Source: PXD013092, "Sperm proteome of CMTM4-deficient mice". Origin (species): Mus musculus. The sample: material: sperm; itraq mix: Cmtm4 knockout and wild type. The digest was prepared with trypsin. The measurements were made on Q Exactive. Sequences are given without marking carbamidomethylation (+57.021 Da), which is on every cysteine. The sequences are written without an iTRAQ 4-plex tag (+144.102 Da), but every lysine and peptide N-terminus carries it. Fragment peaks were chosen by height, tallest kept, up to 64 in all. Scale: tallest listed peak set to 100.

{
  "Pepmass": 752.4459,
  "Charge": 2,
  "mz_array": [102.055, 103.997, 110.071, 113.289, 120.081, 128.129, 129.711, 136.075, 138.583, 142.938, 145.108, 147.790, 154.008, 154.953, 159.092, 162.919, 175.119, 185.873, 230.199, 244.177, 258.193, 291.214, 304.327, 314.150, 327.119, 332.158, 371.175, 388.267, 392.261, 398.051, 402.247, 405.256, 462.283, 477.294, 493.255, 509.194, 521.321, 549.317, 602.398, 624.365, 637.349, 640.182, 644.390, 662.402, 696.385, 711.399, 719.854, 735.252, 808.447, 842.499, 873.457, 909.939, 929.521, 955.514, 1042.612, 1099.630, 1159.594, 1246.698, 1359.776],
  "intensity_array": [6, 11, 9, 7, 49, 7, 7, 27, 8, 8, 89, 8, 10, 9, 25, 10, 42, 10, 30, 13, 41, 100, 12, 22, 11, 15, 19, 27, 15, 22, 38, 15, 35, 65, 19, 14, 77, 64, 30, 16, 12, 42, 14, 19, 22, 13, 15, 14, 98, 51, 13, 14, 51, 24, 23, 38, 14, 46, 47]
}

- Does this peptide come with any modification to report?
  Modifications to report: none.

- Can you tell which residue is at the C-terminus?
  Arginine, R.

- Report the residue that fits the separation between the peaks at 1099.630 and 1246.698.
  The gap amounts to 147.068; the matching residue is phenylalanine (F) at residue mass 147.068.

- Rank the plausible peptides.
  LFGLSPCLLALR (99%)

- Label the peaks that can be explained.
  120.081 = Imm-F | 145.108 = cleaved tag | 175.119 = y1 | 230.199 = a1 | 258.193 = b1 | 371.175 = int PCL | 405.256 = b2 | 462.283 = b3 | 644.390 = b5-H2O | 662.402 = b5 | 842.499 = y7 | 929.521 = y8 | 1042.612 = y9 | 1099.630 = y10 | 1246.698 = y11